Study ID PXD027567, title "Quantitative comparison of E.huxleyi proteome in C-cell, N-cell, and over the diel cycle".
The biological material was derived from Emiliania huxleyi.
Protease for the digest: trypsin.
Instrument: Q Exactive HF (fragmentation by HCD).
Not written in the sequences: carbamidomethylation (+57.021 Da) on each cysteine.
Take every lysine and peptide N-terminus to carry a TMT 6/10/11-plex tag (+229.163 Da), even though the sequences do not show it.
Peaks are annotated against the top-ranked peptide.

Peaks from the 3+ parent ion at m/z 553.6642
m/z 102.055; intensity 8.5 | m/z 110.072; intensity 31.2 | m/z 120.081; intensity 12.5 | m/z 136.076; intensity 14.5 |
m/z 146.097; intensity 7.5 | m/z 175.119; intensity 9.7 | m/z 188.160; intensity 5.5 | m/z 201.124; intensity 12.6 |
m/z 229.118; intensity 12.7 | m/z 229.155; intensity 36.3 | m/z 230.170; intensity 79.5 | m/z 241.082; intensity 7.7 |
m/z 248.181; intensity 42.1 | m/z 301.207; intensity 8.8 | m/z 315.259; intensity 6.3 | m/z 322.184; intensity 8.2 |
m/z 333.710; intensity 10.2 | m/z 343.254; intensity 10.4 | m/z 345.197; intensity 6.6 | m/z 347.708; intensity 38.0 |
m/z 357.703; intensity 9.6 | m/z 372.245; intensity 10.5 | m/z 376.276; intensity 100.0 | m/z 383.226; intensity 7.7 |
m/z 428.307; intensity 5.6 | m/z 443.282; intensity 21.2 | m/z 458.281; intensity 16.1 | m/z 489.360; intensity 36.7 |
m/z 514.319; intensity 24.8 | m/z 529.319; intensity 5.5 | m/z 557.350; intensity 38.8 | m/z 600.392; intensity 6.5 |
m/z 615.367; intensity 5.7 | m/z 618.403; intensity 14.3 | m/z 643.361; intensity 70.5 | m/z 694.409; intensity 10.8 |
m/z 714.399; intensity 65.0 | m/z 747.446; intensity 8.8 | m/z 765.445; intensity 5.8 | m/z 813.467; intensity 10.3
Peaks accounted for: {"imm E": 102.055, "int(VE-CO)": 201.124, "int(VE)": 229.118, "tag ion": 230.170, "b1": 301.207, "b2": 372.245, "y1": 376.276, "b3": 443.282, "y2": 489.360, "b4": 514.319, "y3-H2O": 600.392, "a5": 615.367, "y3": 618.403, "b5": 643.361, "b6": 714.399, "y4": 747.446, "b7": 813.467}
Potential peptides: {"AAAAEAVVEEIK": 0.99}
Elemental formula: C68[13C]8H129N15[15N]2O23
Precursor mass error: +3.1 ppm
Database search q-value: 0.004
Organism: Emiliania huxleyi
Precursor neutral mass: 1657.971 Da
Stretches of unproven order: none